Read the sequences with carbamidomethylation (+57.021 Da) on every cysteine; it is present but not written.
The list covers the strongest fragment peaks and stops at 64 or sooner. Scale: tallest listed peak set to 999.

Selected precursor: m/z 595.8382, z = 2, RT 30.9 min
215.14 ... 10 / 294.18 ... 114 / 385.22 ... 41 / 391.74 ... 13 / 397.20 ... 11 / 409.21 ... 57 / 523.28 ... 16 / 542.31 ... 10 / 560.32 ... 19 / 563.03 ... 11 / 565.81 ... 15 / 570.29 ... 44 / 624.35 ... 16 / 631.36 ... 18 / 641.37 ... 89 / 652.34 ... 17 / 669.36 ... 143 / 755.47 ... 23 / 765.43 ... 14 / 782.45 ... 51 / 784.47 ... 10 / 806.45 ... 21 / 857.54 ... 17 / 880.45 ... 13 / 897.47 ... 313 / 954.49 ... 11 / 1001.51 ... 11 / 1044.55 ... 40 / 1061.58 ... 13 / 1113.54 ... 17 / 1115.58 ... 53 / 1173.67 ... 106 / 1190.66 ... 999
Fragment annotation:
294.18	y2 +FK
409.21	y3 +D
806.45	y7
385.22	b3 +RLD
570.29	b5 +GQ
669.36	b6 +V
782.45	b7 +L
897.47	b8 +D
1044.55	b9 +F
652.34	b6-NH3
765.43	b7-NH3
880.45	b8-NH3
542.31	a5
641.37	a6
1190.66	precursor
ID: RLDGQVLDFK [45%]; alternatively RIDGQVLDFK [45%]
Precursor neutral mass: 1189.662 Da

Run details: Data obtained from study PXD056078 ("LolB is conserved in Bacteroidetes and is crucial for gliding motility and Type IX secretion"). Derived from Flavobacterium johnsoniae. Digestion of the proteins employed trypsin. Spectra were acquired on timsTOF Pro.